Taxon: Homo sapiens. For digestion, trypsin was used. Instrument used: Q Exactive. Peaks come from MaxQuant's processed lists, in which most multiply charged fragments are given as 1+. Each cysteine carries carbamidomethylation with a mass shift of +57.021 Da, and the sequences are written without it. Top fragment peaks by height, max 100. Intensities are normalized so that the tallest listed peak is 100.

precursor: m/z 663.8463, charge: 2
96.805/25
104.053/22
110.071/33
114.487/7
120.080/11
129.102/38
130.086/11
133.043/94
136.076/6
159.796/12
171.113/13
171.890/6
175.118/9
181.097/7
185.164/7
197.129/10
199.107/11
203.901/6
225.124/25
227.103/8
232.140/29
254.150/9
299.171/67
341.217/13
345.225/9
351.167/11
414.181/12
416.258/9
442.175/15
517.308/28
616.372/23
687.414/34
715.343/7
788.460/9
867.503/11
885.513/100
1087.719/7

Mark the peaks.
| m/z | ion |
|---|---|
| 175.12 | y1 +R |
| 232.14 | y2 +G |
| 345.23 | y3 +I |
| 416.26 | y4 +A |
| 517.31 | y5 +T |
| 616.37 | y6 +V |
| 687.41 | y7 +A |
| 788.46 | y8 +T |
| 885.51 | y9 +P |
| 225.12 | b2 +(pyro)-QL |
| 442.18 | b4 +GC |
| 867.50 | y9-H2O |
| 197.13 | a2 |
| 254.15 | a3 |
| 414.18 | a4 |
| 171.11 | int. LG |
| 181.10 | int. PT-H2O |
| 199.11 | int. PT |
| 133.04 | C(cam) immonium |

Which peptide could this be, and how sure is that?
(pyro)-QLGCPTAVTAIGR
Assignment confidence: high

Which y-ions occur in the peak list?
y1, y2, y3, y4, y5, y6, y7, y8 and y9.

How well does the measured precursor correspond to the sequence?
The m/z should be 663.8454 in theory, so the error is +1.4 ppm.

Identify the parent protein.
Scavenger receptor cysteine-rich type 1 protein M130 (CD163, Q86VB7), residues 306 to 318.

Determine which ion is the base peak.
You are looking at y9 at m/z 885.513, which corresponds to the last 9 residues (PTAVTAIGR), charge 1+.